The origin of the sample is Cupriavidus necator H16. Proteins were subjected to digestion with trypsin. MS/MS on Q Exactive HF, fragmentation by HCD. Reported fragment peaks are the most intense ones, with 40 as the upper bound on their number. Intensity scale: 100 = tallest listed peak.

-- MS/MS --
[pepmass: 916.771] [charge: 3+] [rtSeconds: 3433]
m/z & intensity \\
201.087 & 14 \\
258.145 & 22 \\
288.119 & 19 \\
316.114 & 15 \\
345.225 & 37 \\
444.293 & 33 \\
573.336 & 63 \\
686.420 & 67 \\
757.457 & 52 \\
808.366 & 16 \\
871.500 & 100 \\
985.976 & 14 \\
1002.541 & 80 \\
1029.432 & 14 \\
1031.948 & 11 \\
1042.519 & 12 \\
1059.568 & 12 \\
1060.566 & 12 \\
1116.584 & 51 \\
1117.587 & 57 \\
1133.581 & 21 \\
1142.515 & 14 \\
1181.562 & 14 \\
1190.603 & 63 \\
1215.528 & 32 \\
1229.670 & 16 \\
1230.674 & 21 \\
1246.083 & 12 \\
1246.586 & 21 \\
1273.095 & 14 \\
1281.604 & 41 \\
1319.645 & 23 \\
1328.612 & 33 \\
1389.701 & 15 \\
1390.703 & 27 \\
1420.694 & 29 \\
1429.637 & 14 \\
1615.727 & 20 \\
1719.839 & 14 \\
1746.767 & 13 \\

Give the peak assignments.
ion	m/z
internal AE	201.087
b3	258.145
internal TEG	288.119
internal AED	316.114
y3	345.225
y4	444.293
y5	573.336
y6	686.420
y7	757.457
b16^2	808.366
y8	871.500
y19^2	985.976
y9	1002.541
b20^2	1031.948
y20^2	1042.519
y10	1133.581
y22^2	1181.562
y11	1190.603
b12	1215.528
y23^2	1246.083
y23^2 M+1	1246.586
y24-17^2	1273.095
y24^2	1281.604
y12	1319.645
b13	1328.612
y13	1420.694
b16	1615.727
y16	1719.839
b17	1746.767

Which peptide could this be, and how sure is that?
SVAEDYLGGHGEITEGMMNAIEVGIR
Confidence: 99%
Probably mixed in: GLASLC(+57.02)IGGGMGVALAVER, 2+, precursor 915.98. Ions: y11 1059.568, y12 1116.584, y13 1229.670, y14 1389.701